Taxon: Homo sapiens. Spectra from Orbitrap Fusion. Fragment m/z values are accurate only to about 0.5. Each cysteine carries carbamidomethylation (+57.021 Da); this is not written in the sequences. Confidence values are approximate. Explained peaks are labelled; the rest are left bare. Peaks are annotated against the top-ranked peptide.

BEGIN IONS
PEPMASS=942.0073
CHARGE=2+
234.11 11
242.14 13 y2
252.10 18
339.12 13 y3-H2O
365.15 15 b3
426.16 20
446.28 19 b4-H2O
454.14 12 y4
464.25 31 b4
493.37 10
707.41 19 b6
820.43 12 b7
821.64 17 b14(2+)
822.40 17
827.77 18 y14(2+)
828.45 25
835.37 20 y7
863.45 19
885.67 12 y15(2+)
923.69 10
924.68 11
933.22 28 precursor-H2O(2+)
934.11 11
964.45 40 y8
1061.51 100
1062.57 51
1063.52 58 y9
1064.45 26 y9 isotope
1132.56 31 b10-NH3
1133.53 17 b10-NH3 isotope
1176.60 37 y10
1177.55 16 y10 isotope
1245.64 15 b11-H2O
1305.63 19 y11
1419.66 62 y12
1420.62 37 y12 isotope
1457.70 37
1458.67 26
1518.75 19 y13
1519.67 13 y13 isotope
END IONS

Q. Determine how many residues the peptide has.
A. Residues: 16.

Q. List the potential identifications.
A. {"IDK[+8.0142]VNEIVETNR[+10.0083]PDSK[+8.0142]": 0.99}

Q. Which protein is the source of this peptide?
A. 26S proteasome non-ATPase regulatory subunit 6 (PSMD6, Q15008), residues 347 to 362.

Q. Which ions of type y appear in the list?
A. y2, y4, y7, y8, y9, y10, y11, y12, y13, y14 and y15.

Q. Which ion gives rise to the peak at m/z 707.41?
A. Ion: b6. m/z: 707.41. Corresponds to the first 6 residues (IDKVNE), charge 1+.

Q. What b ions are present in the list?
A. b3, b4, b6, b7 and b14.